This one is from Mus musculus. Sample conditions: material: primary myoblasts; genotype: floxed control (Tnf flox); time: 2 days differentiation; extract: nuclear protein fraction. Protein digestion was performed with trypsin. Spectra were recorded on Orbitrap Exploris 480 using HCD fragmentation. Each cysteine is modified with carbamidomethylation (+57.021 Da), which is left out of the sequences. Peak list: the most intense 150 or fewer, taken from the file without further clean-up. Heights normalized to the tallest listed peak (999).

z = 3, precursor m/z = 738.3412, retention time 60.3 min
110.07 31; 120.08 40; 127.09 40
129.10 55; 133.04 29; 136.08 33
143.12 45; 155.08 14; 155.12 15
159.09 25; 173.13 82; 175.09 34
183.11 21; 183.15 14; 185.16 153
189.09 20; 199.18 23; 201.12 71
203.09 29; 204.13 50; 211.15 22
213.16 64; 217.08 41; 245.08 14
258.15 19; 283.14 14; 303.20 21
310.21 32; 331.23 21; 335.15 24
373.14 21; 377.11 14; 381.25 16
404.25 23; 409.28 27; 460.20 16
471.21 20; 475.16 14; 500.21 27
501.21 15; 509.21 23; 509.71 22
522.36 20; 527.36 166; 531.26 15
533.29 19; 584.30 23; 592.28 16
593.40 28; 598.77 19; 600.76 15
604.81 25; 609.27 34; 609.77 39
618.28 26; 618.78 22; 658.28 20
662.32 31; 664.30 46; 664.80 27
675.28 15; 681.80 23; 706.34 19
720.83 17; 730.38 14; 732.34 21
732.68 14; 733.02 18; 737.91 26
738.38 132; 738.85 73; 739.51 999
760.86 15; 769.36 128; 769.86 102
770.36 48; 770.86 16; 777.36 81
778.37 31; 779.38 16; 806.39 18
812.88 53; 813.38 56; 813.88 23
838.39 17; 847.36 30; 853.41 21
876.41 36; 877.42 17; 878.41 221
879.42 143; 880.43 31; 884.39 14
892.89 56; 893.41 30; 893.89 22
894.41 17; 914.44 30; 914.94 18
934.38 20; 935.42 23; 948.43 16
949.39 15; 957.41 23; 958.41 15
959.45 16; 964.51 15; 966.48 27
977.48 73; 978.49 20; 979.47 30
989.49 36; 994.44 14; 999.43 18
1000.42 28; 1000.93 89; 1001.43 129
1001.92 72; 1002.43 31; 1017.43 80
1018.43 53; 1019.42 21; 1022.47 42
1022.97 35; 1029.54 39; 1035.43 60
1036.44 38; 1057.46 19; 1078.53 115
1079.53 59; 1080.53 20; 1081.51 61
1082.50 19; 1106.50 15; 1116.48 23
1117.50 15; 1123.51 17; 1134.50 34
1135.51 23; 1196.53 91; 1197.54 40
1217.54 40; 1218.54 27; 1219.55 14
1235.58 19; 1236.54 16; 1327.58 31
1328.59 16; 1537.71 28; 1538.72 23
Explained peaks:
* 185.16 = a2
* 1001.43 = y16 2+ 13C
* 769.36 = y12 2+
* 769.86 = y12 2+ 13C
* 1196.53 = y9
* 1000.93 = y16 2+
* 1001.92 = y16 2+ 13C2
* 213.16 = b2
* 1081.51 = y8
* 892.89 = y14 2+
* 813.38 = y13 2+ 13C
* 812.88 = y13 2+
* 770.36 = y12 2+ 13C2
* 664.30 = y10 2+
* 1197.54 = y9 13C
* 120.08 = immonium F
* 1327.58 = y10
* 1002.43 = y16 2+ 13C3
* 133.04 = immonium C(cam)
* 1537.71 = y12
* 966.48 = y7
* 335.15 = y2
* 957.41 = y15 2+
* 1538.72 = y12 13C
* 813.88 = y13 2+ 13C2
* 732.34 = parent-H2O 3+
* 853.41 = y6
* 658.28 = b6-H2O
* 1057.46 = y17 2+
* 598.77 = y9 2+
* 706.34 = y5
* 720.83 = y11 2+
* 1328.59 = y10 13C
* 592.28 = y4
* 770.86 = y12 2+ 13C3
* 760.86 = y12-NH3 2+
* 884.39 = y14-NH3 2+
* 732.68 = parent-H2O 3+ 13C
* 377.11 = internal SEC
Peptide: VLSECSPLMN(deam)DIFNKECR 98%
Modifications: deamidation on N10
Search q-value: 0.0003
Neutral mass: 2212.002 Da
Stretches of unproven order: K15-E16, C17-R18